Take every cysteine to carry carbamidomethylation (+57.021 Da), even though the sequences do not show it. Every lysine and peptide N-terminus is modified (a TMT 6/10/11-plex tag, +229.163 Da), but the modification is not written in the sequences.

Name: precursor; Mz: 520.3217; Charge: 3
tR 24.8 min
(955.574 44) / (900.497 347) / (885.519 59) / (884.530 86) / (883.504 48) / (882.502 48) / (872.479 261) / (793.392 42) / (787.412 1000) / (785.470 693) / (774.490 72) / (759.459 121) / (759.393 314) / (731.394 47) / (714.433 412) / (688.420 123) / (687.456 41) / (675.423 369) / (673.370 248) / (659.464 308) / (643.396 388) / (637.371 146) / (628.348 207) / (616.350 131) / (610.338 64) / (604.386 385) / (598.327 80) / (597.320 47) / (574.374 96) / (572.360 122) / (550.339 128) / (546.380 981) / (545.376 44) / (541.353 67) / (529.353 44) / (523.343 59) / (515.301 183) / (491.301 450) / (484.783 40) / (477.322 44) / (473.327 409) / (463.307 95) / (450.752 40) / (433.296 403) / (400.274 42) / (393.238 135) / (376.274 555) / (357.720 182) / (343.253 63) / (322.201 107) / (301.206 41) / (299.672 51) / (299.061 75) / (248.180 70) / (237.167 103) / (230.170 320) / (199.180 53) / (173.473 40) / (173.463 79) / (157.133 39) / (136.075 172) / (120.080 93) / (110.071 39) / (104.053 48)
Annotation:
230.170 → cleaved tag
376.274 → y1
473.327 → a3
491.301 → y2
572.360 → b4
604.386 → y3
643.396 → b5
675.423 → y4
714.433 → b6
774.490 → y5
785.470 → b7
884.530 → b8
955.574 → b9
Potential peptides: {"TIGAAAAVALDK": 0.98}
Formula: C64[13C]8H125N15[15N]2O20
Monoisotopic mass: 1557.9496 Da
Matched intensity: 37%
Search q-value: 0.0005
Protein: NAD(P)H-hydrate epimerase (CTHT_0010540, G0S0M4)
Position in protein: 5-16
Neutral mass: 1557.943 Da
Order not shown by the fragments: T1-A4

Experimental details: Species: Thermochaetoides thermophila. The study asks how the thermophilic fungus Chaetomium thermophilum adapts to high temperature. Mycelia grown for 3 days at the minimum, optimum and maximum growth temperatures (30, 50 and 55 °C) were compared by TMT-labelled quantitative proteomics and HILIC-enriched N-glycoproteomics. Sample details: strain: CGMCC 3.17990; material: mycelium; medium: CCM medium; time: 3 days growth; temperature: 30, 50 and 55 °C mixed in one TMT set; fraction: 12. Proteins were cut into peptides with trypsin. Setup: Q Exactive Plus, HCD.